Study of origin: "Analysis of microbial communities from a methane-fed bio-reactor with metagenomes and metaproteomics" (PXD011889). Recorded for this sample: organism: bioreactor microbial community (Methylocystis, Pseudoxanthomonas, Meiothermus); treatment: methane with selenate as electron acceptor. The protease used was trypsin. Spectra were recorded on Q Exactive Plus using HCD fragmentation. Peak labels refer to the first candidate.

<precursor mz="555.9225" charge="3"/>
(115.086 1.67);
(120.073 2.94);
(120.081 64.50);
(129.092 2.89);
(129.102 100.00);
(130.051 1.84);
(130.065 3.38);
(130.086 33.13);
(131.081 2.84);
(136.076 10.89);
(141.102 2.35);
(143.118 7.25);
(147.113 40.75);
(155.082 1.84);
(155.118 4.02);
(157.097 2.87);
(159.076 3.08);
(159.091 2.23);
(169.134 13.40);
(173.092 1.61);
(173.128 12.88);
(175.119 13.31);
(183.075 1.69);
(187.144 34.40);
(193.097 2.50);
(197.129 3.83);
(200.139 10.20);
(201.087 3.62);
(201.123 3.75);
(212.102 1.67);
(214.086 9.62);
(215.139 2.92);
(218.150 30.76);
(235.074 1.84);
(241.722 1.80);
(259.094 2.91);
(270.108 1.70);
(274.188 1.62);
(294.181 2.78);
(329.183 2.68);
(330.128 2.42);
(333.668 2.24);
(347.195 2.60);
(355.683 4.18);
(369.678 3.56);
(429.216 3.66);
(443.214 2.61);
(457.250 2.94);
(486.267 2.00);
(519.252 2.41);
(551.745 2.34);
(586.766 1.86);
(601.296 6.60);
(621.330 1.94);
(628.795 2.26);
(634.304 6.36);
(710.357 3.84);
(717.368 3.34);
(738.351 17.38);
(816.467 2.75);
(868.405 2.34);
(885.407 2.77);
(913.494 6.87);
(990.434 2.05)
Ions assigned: 120.081 immonium F, 129.102 y(1)-18, 130.086 y(1)-17, 131.081 int. SA-28, 147.113 y(1), 159.076 int. SA, 173.092 int. AE-28, 183.075 int. AE-18, 187.144 a(2), 197.129 b(2)-18, 200.139 y(2)-18, 201.087 int. AE, 201.123 y(2)-17, 215.139 b(2), 218.150 y(2), 235.074 int. M(+15.99)S, 259.094 int. EE, 329.183 y(3)-18, 330.128 int. AEE, 347.195 y(3), 369.678 b(6)^2, 443.214 b(7)^2, 486.267 b(4), 586.766 b(10)-18^2, 601.296 b(5), 634.304 y(6), 710.357 a(6), 738.351 b(6)
Interpretation: TLDRDHFM(+15.99)SAEEAK
How sure: 0.99
Also possible: nothing close
Modifications: oxidation on M8 | Calculated mass: 1664.7464 Da | Precursor mass error: -0.5 ppm | Matched intensity: 73% | Bond coverage: 9 of 13 | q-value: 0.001 | Measured neutral mass: 1664.746 Da